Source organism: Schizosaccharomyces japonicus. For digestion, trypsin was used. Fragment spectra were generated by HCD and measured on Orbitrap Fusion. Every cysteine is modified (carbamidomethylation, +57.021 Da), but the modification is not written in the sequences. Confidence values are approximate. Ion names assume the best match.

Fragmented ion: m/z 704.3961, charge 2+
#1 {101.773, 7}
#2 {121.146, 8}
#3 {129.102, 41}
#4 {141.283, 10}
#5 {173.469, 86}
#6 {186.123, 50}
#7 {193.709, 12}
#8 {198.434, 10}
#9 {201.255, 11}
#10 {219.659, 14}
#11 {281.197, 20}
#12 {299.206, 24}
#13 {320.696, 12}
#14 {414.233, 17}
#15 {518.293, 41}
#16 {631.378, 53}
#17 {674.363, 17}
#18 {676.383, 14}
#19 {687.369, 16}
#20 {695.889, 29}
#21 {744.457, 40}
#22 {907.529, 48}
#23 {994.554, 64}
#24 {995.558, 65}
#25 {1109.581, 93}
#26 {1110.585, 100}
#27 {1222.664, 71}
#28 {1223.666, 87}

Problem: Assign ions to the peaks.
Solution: 518.293 = y(4); 631.378 = y(5); 744.457 = y(6); 907.529 = y(7); 994.554 = y(8); 1109.581 = y(9); 1222.664 = y(10); 186.123 = b(2); 299.206 = b(3); 414.233 = b(4); 281.197 = b(3)-H2O; 995.558 = y(8) M+1; 1110.585 = y(9) M+1; 1223.666 = y(10) M+1

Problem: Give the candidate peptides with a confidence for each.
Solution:
1) GKLDSYLIEITR (0.99)

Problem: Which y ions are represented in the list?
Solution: y4, y5, y6, y7, y8, y9 and y10.